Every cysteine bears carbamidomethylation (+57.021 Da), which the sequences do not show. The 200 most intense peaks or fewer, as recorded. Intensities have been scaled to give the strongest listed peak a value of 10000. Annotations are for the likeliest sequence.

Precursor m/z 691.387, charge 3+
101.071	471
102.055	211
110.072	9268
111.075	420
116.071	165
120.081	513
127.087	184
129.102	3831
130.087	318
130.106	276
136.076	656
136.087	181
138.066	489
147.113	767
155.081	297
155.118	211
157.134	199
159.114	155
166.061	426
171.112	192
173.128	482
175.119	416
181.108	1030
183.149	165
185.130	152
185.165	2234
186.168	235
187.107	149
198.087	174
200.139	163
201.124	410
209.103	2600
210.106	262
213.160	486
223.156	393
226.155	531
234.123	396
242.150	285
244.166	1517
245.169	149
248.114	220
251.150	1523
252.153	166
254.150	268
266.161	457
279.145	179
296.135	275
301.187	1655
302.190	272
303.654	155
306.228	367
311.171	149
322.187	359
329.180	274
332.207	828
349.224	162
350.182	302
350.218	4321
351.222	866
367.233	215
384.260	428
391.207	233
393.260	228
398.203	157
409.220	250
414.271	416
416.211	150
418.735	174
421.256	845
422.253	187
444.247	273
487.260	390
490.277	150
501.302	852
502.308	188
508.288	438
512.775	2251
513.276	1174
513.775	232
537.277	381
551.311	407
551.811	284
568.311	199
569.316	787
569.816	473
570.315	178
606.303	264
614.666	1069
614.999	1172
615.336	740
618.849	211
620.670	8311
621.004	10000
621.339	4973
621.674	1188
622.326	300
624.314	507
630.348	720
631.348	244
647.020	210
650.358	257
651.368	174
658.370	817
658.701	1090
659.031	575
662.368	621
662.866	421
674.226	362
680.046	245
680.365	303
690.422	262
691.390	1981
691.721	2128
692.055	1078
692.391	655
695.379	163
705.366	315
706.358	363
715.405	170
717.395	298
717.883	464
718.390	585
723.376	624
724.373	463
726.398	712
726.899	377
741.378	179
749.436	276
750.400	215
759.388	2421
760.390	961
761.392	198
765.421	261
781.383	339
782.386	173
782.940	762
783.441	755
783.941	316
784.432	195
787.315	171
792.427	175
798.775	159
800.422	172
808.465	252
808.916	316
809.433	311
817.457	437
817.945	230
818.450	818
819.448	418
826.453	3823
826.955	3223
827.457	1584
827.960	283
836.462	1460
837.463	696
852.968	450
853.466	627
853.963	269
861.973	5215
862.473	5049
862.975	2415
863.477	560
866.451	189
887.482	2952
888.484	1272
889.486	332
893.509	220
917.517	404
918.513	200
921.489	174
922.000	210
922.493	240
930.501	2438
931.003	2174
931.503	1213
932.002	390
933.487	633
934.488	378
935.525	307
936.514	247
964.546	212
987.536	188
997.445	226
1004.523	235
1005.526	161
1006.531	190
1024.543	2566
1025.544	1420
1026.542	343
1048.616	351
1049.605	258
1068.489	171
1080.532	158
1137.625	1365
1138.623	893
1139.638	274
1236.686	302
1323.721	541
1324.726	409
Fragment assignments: no assignments
First choice: unassigned

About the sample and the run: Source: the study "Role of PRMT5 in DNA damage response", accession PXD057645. The sample was obtained from Homo sapiens. The sample was digested using trypsin. These are HCD spectra acquired on Orbitrap Exploris 240.